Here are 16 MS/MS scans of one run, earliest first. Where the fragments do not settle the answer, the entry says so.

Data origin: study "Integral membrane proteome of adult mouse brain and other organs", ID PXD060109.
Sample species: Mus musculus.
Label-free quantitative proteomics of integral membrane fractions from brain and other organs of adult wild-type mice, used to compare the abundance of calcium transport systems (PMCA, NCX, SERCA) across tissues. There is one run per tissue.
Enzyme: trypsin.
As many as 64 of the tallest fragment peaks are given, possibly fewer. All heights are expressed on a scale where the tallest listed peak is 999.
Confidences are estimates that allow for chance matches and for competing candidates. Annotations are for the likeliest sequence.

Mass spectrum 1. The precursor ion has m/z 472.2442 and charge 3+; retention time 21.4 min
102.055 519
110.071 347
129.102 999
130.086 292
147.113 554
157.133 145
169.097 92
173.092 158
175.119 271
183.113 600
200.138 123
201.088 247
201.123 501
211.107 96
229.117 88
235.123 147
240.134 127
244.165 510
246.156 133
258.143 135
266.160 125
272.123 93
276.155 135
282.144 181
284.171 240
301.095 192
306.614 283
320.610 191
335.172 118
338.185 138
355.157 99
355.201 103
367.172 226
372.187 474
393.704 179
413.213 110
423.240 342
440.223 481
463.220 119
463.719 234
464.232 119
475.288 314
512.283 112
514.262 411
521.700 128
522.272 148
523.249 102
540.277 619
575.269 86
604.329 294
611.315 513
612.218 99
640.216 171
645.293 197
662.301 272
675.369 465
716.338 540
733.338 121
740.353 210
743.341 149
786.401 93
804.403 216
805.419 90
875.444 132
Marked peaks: 147.113 is y1 +K; 276.155 is y2 +E; 475.288 is y4 +AK; 604.329 is y5 +E; 675.369 is y6 +A; 338.185 is y6^2; 804.403 is y7 +E; 875.444 is y8 +A; 522.272 is y10^2 +PA; 372.187 is b4; 235.123 is b5^2 +P; 540.277 is b6 +A; 611.315 is b7 +A; 740.353 is b8 +E; 129.102 is y1-H2O; 130.086 is y1-NH3; 258.143 is y2-H2O; 786.401 is y7-H2O; 393.704 is y7-H2O^2; 169.097 is b2-NH3; 355.157 is b4-NH3; 523.249 is b6-NH3; 512.283 is a6; 240.134 is APA internal; 272.123 is AAE internal; 102.055 is E immonium
Suggested sequence: KGDAPAAEAEAKEK (0.99)
Mods: none
Theoretical neutral mass: 1413.7100 Da
Error: +0.6 ppm
Observed mass: 1413.711 Da
Residues the ladder does not order: K1-A4, A11-K12

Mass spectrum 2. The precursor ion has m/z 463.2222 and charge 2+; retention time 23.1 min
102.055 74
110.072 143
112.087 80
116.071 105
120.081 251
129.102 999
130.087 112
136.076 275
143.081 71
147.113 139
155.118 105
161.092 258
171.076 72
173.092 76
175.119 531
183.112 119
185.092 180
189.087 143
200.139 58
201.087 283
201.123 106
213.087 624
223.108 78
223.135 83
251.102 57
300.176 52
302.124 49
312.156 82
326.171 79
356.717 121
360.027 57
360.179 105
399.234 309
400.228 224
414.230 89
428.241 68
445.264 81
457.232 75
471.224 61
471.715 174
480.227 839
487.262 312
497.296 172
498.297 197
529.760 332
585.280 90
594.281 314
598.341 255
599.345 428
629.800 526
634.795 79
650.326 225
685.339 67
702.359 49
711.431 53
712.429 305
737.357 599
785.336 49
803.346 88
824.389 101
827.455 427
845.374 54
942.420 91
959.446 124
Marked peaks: 175.119 is y1 +R; 400.228 is y3 +PQ; 487.262 is y4 +S; 650.326 is y5 +Y; 737.357 is y6 +S; 824.389 is y7 +S; 189.087 is b2 +TS; 360.179 is y6-H2O^2; 171.076 is b2-H2O; 161.092 is a2; 112.087 is R-NH3 immonium; 136.076 is Y immonium
Suggested sequence: TSSYSPQR (0.99)
Mods: none
Theoretical neutral mass: 924.4301 Da
Error: -0.3 ppm
Observed mass: 924.430 Da
Residues the ladder does not order: P6-Q7

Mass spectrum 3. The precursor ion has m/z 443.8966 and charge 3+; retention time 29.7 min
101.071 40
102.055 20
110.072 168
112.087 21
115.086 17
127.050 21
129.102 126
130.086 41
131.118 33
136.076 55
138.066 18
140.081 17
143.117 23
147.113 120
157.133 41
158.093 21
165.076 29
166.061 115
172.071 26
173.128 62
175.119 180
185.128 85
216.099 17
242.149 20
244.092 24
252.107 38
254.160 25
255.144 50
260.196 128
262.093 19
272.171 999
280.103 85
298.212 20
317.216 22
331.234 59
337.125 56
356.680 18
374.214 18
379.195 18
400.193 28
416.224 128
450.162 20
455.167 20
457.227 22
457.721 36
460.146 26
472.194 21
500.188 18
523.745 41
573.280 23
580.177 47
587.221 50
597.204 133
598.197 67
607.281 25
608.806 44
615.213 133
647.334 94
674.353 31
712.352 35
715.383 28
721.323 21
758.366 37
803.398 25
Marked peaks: 175.119 is y1 +R; 374.214 is y3 +QA; 674.353 is y6 +GKD; 803.398 is y7 +E; 523.745 is y9^2 +DQ; 573.280 is y10^2 +V; 185.128 is b2 +IA; 158.093 is y1-NH3; 457.227 is y8-H2O^2; 457.721 is y8-NH3^2; 157.133 is a2; 101.071 is Q immonium; 102.055 is E immonium; 112.087 is R-NH3 immonium
Suggested sequence: IAVDQEGKDQAR (0.90)
Mods: none
Theoretical neutral mass: 1328.6684 Da
Error: -0.4 ppm
Observed mass: 1328.668 Da
Residues the ladder does not order: I1-A2, D4-Q5, G7-D9, Q10-A11

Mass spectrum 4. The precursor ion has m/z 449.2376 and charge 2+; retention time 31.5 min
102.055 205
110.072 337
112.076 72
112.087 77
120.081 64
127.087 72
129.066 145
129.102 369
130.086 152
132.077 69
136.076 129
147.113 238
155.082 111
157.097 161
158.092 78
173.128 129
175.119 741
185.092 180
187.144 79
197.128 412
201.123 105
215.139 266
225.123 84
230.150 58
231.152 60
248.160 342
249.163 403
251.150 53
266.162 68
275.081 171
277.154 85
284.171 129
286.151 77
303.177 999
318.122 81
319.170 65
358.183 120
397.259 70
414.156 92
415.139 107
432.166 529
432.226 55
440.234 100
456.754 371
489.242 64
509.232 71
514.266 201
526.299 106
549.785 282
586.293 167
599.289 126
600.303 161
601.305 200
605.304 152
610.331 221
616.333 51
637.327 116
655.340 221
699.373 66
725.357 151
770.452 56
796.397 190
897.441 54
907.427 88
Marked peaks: 147.113 is y1 +K; 284.171 is y2 +H; 397.259 is y3 +L; 526.299 is y4 +E; 655.340 is y5 +E; 129.102 is y1-H2O; 130.086 is y1-NH3; 266.162 is y2-H2O; 637.327 is y5-H2O; 319.170 is y5-H2O^2; 225.123 is b2-H2O; 102.055 is a1; 215.139 is a2; 440.234 is p-H2O^2; 110.072 is H immonium
Suggested sequence: EIEELHK (0.95)
Mods: none
Theoretical neutral mass: 896.4603 Da
Error: +0.3 ppm
Observed mass: 896.461 Da
Residues the ladder does not order: E1-I2

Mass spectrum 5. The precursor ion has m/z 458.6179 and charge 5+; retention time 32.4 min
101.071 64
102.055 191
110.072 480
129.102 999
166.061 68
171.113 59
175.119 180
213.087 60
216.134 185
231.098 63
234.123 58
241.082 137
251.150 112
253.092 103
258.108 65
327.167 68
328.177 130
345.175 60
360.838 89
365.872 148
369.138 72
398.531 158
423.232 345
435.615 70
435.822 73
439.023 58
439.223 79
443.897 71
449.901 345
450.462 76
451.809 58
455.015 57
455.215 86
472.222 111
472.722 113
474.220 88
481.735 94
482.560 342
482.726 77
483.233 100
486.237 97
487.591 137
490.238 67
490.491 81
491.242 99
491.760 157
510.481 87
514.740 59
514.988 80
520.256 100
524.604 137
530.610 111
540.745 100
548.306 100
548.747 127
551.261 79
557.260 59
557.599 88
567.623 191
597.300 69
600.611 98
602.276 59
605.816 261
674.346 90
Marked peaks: 175.119 is y1 +R; 491.242 is y4 +QMG; 474.220 is b4; 551.261 is b15^3; 486.237 is b8-NH3^2; 455.015 is p-H2O^5; 455.215 is p-NH3^5; 101.071 is Q immonium; 102.055 is E immonium
Suggested sequence: KEESVRMQSSVSESSFQMGR (0.60)
Observed mass: 2288.053 Da

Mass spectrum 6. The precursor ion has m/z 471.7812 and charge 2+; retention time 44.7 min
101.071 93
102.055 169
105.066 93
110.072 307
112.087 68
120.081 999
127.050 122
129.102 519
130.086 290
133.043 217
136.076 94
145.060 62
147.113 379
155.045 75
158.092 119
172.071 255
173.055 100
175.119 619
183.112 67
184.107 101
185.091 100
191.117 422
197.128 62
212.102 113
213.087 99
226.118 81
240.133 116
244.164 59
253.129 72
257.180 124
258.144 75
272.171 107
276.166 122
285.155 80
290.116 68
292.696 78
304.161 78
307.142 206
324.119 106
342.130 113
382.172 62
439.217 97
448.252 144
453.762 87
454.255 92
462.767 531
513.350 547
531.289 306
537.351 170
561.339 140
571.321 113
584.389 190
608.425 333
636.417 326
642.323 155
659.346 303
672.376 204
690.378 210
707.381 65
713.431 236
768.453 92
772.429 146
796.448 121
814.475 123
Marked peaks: 147.113 is y1 +K; 307.142 is y2 +C(+57.02); 537.351 is b5; 636.417 is b6 +V; 796.448 is b7 +C(+57.02); 129.102 is y1-H2O; 130.086 is y1-NH3; 290.116 is y2-NH3; 672.376 is y6-NH3; 608.425 is a6; 768.453 is a7; 112.087 is R-NH3 immonium; 133.043 is C(cam) immonium
Suggested sequence: RPLLGVC(+57.02)K (0.90)
Mods: carbamidomethylation on C7
Theoretical neutral mass: 941.5481 Da
Error: -0.2 ppm
Observed mass: 941.548 Da
Residues the ladder does not order: R1-G5

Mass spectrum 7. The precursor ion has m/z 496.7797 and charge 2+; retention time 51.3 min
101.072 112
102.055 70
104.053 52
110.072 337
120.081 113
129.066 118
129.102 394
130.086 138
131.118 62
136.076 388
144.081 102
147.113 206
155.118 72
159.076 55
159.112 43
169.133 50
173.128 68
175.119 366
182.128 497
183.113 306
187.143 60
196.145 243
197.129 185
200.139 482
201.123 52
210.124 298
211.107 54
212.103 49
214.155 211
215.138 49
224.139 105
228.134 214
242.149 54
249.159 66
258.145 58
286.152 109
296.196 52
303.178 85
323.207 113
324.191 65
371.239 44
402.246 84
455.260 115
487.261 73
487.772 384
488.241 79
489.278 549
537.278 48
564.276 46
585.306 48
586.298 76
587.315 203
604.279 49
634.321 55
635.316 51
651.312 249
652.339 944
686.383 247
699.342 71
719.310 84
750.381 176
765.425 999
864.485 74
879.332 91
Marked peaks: 175.119 is y1 +R; 303.178 is y2 +Q; 402.246 is y3 +V; 489.278 is y4 +S; 652.339 is y5 +Y; 765.425 is y6 +I; 864.485 is y7 +V; 228.134 is b2 +QV; 286.152 is y2-NH3; 635.316 is y5-NH3; 210.124 is b2-H2O; 211.107 is b2-NH3; 323.207 is b3-H2O; 324.191 is b3-NH3; 101.072 is a1; 200.139 is a2; 487.772 is p-H2O^2; 136.076 is Y immonium
Suggested sequence: QVIYSVQR (0.99)
Mods: none
Theoretical neutral mass: 991.5451 Da
Error: -0.2 ppm
Observed mass: 991.545 Da
Residues the ladder does not order: none

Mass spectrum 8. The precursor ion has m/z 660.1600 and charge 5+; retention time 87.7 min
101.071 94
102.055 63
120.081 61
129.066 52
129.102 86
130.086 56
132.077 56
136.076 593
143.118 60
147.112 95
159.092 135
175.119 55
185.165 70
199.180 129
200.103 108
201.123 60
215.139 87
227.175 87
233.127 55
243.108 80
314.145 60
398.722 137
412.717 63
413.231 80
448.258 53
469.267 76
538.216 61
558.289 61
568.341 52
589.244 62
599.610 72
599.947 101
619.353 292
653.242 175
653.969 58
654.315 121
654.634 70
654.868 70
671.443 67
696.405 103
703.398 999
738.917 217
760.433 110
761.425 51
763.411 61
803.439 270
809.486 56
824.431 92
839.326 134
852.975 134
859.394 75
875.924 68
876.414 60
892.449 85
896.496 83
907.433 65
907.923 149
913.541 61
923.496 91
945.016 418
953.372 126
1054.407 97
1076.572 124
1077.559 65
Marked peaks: 175.119 is y1 +R; 619.353 is y11^2; 654.868 is y12^2 +A; 703.398 is y13^2 +P; 469.267 is y13^3; 738.917 is y14^2 +A; 803.439 is y15^2 +E; 852.975 is y16^2 +V; 896.496 is y17^2 +S; 945.016 is y18^2 +P; 227.175 is b2 +IL; 568.341 is b6; 696.405 is b7 +Q; 809.486 is b8 +L; 199.180 is a2; 129.066 is GA internal; 200.103 is AQ internal; 201.123 is LS internal; 215.139 is LT internal; 243.108 is QGG internal; 314.145 is AQGG internal; 101.071 is Q immonium; 102.055 is E immonium
Suggested sequence: ILAAQAQLSAQGGAQPSVEAPAPPRPTATQLTR (0.90)
Mods: none
Theoretical neutral mass: 3295.7637 Da
Error: -0.0 ppm
Observed mass: 3295.764 Da
Residues the ladder does not order: A3-A6, S9-Q15, P23-T32

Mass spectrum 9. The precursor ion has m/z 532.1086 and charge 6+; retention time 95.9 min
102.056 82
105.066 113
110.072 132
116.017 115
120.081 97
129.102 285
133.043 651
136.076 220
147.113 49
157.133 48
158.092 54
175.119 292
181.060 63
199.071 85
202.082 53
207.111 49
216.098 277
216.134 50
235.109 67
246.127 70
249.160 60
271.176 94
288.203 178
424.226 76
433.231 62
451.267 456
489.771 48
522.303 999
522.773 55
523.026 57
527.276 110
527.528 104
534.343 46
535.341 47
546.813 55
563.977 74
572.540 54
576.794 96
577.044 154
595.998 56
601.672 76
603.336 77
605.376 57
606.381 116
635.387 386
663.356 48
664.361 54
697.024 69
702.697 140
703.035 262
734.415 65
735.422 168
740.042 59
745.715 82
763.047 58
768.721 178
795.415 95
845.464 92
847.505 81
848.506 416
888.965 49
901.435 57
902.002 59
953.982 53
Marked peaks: 175.119 is y1 +R; 288.203 is y2 +I; 451.267 is y3 +Y; 522.303 is y4 +A; 635.387 is y5 +I; 795.415 is y6 +C(+57.02); 202.082 is b2 +NS; 663.356 is b6; 433.231 is b8^2 +TT; 489.771 is b9^2 +I; 603.336 is b11^2 +LN; 845.464 is b15^2; 563.977 is b15^3; 902.002 is b16^2 +L; 601.672 is b16^3; 664.361 is b18^3 +MG; 702.697 is b19^3 +D; 745.715 is b20^3 +E; 158.092 is y1-NH3; 271.176 is y2-NH3; 424.226 is b8-H2O^2; 207.111 is AY-CO internal; 216.134 is SK internal; 235.109 is AY internal; 102.056 is E immonium; 110.072 is H immonium; 133.043 is C(cam) immonium; 136.076 is Y immonium; 703.035 is b19^3+i
Suggested sequence: NSKPVHTTILNPHIHLMGDESAC(+57.02)IAYIR (0.99)
Mods: carbamidomethylation on C23
Theoretical neutral mass: 3186.6067 Da
Error: +0.4 ppm
Observed mass: 3186.608 Da
Residues the ladder does not order: N1-S2, K3-H6, L10-N11, P12-H15, M17-G18, S21-A22
Looks chimeric with: SQLEAVFLR (2+), giving 216.098 is b2; 534.343 is y4; 605.376 is y5; 734.415 is y6; 847.505 is y7

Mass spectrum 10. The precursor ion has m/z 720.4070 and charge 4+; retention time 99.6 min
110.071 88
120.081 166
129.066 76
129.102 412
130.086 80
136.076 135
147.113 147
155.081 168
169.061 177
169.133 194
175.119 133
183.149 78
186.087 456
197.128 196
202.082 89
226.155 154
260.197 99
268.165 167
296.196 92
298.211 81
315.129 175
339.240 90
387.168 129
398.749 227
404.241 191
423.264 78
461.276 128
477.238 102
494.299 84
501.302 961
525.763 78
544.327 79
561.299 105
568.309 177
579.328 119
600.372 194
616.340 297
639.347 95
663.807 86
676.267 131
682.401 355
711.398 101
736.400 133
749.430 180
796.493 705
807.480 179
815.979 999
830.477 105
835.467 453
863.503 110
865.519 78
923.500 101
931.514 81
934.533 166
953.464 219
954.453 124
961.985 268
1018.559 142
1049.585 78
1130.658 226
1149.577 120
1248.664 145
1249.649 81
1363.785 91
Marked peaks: 147.113 is y1 +K; 260.197 is y2 +L; 501.302 is y5 +PGS; 600.372 is y6 +V; 796.493 is y8 +PV; 398.749 is y8^2; 1363.785 is y13; 682.401 is y13^2; 815.979 is y16^2 +PGL; 544.327 is y16^3; 865.519 is y17^2 +V; 186.087 is b2 +GQ; 315.129 is b3 +E; 953.464 is b9; 477.238 is b9^2; 525.763 is b10^2 +P; 1149.577 is b11 +V; 1248.664 is b12 +V; 129.102 is y1-H2O; 130.086 is y1-NH3; 169.061 is b2-NH3; 155.081 is GP internal; 169.133 is PV-CO internal; 197.128 is PV internal; 226.155 is PK internal; 268.165 is PGL internal; 296.196 is PVV internal; 339.240 is PLK internal; 568.309 is PKDQV internal; 639.347 is PLKDQG internal
Suggested sequence: GQEPLKDQGPVVPGLPKDQVPVVPGSLK (0.90)
Mods: none
Theoretical neutral mass: 2877.5964 Da
Error: +0.9 ppm
Observed mass: 2877.599 Da
Residues the ladder does not order: G1-Q2, P4-G9, P13-L15, P16-V20, P21-V22, P24-S26

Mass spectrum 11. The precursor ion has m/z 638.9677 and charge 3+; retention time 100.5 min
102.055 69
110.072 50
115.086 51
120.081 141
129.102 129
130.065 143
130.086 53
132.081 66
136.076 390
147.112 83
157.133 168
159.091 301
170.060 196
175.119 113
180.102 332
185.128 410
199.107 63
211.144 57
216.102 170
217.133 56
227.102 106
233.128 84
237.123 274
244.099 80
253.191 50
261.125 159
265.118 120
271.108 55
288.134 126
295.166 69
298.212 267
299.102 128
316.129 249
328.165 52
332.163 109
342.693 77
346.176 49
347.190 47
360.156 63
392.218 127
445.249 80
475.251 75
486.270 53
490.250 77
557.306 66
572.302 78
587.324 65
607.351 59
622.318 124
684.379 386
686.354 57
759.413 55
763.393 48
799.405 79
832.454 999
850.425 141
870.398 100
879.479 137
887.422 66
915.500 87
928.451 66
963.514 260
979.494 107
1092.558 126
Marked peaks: 175.119 is y1 +R; 587.324 is y5; 684.379 is y6 +P; 342.693 is y6^2; 799.405 is y7 +D; 928.451 is y8 +E; 265.118 is b2 +TY; 346.176 is b3-H2O; 237.123 is a2; 360.156 is DPF internal; 102.055 is E immonium; 120.081 is F immonium; 136.076 is Y immonium
Suggested sequence: TYVDPFTYEDPNQAVR (0.90)
Mods: none
Theoretical neutral mass: 1913.8796 Da
Error: +0.9 ppm
Observed mass: 1913.881 Da
Residues the ladder does not order: T1-Y2, V3-Y8, N12-V15
Looks chimeric with: IALM(+15.99)PLFQAEK (2+), giving 147.112 is y1; 185.128 is b2; 298.212 is b3; 347.190 is y3; 445.249 is b4; 475.251 is y4; 622.318 is y5; 832.454 is y7; 979.494 is y8

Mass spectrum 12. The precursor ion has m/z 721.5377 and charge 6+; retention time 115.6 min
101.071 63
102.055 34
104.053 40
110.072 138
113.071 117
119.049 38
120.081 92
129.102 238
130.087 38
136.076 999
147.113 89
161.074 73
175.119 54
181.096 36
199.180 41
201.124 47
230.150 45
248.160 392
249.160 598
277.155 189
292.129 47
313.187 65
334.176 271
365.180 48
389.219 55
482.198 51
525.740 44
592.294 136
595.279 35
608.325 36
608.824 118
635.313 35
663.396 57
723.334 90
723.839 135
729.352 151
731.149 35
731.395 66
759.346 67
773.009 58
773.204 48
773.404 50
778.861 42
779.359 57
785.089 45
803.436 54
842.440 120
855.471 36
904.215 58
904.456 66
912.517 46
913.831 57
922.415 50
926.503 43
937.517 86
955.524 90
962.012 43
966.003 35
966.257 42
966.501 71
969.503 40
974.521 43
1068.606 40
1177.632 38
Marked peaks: 147.113 is y1 +K; 248.160 is y2 +T; 592.294 is y6; 729.352 is y7 +H; 365.180 is y7^2; 842.440 is y8 +I; 955.524 is y9 +I; 1068.606 is y10 +L; 785.089 is y21^3; 913.831 is y25^3; 937.517 is y26^3 +A; 277.155 is b2 +YL; 334.176 is b3 +G; 129.102 is y1-H2O; 130.087 is y1-NH3; 230.150 is y2-H2O; 249.160 is a2; 292.129 is YQ internal; 313.187 is PSK internal; 101.071 is Q immonium; 102.055 is E immonium; 104.053 is M immonium; 110.072 is H immonium; 136.076 is Y immonium
Suggested sequence: YLGMPSKEESTYQASSVLHNIHGLKEENLLIIHGTADTK (0.90)
Mods: none
Theoretical neutral mass: 4323.1845 Da
Error: -0.5 ppm
Observed mass: 4323.183 Da
Residues the ladder does not order: Y1-L2, M4-Q13, S15-L18, H19-L29, G34-D37

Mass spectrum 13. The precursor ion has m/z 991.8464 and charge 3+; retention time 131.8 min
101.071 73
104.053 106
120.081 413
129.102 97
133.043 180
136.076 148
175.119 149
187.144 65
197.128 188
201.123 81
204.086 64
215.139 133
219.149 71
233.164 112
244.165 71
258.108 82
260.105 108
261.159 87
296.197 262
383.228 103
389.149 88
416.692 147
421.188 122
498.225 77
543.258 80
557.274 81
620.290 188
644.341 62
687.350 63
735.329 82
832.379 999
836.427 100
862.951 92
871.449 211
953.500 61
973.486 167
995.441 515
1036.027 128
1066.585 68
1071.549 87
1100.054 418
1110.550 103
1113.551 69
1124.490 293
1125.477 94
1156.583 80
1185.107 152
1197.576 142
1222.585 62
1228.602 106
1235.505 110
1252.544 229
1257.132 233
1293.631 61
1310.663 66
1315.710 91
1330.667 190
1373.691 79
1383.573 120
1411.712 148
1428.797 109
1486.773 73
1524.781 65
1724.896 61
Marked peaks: 175.119 is y1 +R; 836.427 is y7; 973.486 is y8 +H; 1110.550 is y9 +H; 1197.576 is y10 +S; 1310.663 is y11 +L; 1411.712 is y12 +T; 1524.781 is y13 +L; 1724.896 is y15 +SL; 862.951 is y15^2; 1036.027 is y18^2 +SC(+57.02)V; 1071.549 is y19^2 +A; 1100.054 is y20^2 +G; 1156.583 is y21^2 +I; 1185.107 is y22^2 +G; 1257.132 is y24^2 +GS; 1330.667 is y25^2 +F; 215.139 is b2 +IT; 1293.631 is y11-NH3; 197.128 is b2-H2O; 296.197 is b3-H2O; 644.341 is b7-H2O; 187.144 is a2; 201.123 is TV internal; 233.164 is LF-CO internal; 260.105 is C(+57.02)V internal; 261.159 is LF internal; 101.071 is Q immonium; 120.081 is F immonium; 133.043 is C(cam) immonium
Suggested sequence: ITVFGSGIGASC(+57.02)VSLLTLSHHSEGLFQR (0.99)
Mods: carbamidomethylation on C12
Theoretical neutral mass: 2972.5178 Da
Error: -0.2 ppm
Observed mass: 2972.517 Da
Residues the ladder does not order: I1-T2, G5-S6, S11-V13, S14-L15, S22-Q27

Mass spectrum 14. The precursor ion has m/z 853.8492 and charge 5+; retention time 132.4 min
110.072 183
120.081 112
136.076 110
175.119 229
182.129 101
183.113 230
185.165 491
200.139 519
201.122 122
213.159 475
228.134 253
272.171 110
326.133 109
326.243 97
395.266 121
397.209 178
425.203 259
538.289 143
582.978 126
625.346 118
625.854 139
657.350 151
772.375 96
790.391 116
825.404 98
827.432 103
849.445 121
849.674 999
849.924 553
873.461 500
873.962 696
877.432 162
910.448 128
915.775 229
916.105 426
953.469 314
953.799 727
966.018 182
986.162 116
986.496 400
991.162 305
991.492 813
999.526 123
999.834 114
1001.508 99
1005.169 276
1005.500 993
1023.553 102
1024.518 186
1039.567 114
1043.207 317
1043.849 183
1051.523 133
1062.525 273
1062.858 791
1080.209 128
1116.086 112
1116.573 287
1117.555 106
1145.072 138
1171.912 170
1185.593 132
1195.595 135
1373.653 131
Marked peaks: 175.119 is y1 +R; 1039.567 is y8; 657.350 is y10^2 +HH; 772.375 is y12^2 +DD; 1051.523 is y18^2; 1373.653 is y24^2; 916.105 is y24^3; 953.799 is y25^3 +I; 986.162 is y26^3 +P; 1005.169 is y27^3 +G; 213.159 is b2 +LV; 326.243 is b3 +L; 395.266 is b4-H2O; 185.165 is a2; 110.072 is H immonium; 136.076 is Y immonium
Suggested sequence: LVLSLNLGSNQLGPIYGHTSVTSGSLLDDHHWHSVLIER (0.90)
Mods: none
Theoretical neutral mass: 4264.2029 Da
Error: +1.6 ppm
Observed mass: 4264.210 Da
Residues the ladder does not order: L1-V2, S4-L12, Y16-V21, T22-L27, W32-E38

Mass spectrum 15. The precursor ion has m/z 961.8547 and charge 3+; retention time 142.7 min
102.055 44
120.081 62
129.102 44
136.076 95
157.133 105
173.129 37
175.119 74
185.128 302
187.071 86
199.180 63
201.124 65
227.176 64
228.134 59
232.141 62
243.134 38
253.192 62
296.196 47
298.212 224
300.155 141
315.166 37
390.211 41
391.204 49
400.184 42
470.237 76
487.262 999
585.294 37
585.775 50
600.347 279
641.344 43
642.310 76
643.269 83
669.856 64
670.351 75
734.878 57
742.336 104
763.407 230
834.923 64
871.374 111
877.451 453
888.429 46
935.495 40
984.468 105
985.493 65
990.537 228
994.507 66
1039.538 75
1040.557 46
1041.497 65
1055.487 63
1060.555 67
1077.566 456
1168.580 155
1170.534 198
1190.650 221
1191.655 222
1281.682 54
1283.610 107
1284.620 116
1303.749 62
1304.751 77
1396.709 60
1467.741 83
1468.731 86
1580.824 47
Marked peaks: 175.119 is y1 +R; 232.141 is y2 +G; 390.211 is y4 +SA; 487.262 is y5 +P; 600.347 is y6 +L; 763.407 is y7 +Y; 877.451 is y8 +N; 990.537 is y9 +L; 1077.566 is y10 +S; 1190.650 is y11 +L; 1303.749 is y12 +L; 185.128 is b2 +AL; 298.212 is b3 +I; 1039.538 is b10; 1168.580 is b11 +E; 1281.682 is b12 +L; 1467.741 is b14 +GE; 1580.824 is b15 +L; 470.237 is y5-NH3; 1060.555 is y10-NH3; 157.133 is a2; 173.129 is LS-CO internal; 187.071 is GE internal; 199.180 is LI-CO internal; 201.124 is LS internal; 227.176 is LI internal; 228.134 is LN internal; 243.134 is EL internal; 300.155 is ELG internal; 315.166 is SLN internal; 400.184 is PSSQ internal; 643.269 is PSSQNE internal; 102.055 is E immonium; 136.076 is Y immonium; 1191.655 is y11+i; 1304.751 is y12+i
Suggested sequence: ALIPSSQNEVELGELLLSLNYLPSAGR (0.99)
Mods: none
Theoretical neutral mass: 2882.5389 Da
Error: +1.2 ppm
Observed mass: 2882.542 Da
Residues the ladder does not order: A1-L2, P4-V10, G13-E14, S24-A25

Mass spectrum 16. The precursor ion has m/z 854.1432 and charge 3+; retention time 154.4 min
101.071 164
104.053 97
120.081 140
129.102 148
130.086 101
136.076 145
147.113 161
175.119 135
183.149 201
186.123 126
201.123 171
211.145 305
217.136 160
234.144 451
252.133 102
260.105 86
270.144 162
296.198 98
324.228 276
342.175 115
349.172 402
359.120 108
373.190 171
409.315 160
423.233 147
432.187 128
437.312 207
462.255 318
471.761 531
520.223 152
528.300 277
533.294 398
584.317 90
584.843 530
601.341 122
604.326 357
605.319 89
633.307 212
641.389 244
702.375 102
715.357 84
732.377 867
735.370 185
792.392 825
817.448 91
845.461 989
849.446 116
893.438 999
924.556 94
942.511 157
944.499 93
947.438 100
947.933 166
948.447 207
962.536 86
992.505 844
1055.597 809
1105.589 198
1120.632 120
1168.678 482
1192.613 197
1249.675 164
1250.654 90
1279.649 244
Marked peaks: 147.113 is y1 +K; 234.144 is y2 +S; 349.172 is y3 +D; 462.255 is y4 +L; 533.294 is y5 +A; 604.326 is y6 +A; 735.370 is y7 +M; 792.392 is y8 +G; 893.438 is y9 +T; 992.505 is y10 +V; 1105.589 is y11 +L; 1192.613 is y12 +S; 1279.649 is y13 +S; 373.190 is b3 +MLQ; 520.223 is b4 +M(+15.99); 633.307 is b5 +L; 732.377 is b6 +V; 845.461 is b7 +L; 942.511 is b8 +P; 1055.597 is b9 +L; 1168.678 is b10 +I; 129.102 is y1-H2O; 130.086 is y1-NH3; 715.357 is b6-NH3; 217.136 is a2; 183.149 is LP-CO internal; 201.123 is IS internal; 211.145 is LP internal; 260.105 is GMA internal; 324.228 is LPL internal; 437.312 is LPLI internal; 101.071 is Q immonium; 104.053 is M immonium
Suggested sequence: MLQM(+15.99)LVLPLIISSLVTGMAALDSK (0.98)
Mods: oxidation on M4
Theoretical neutral mass: 2559.4090 Da
Error: -0.5 ppm
Observed mass: 2559.408 Da
Residues the ladder does not order: M1-Q3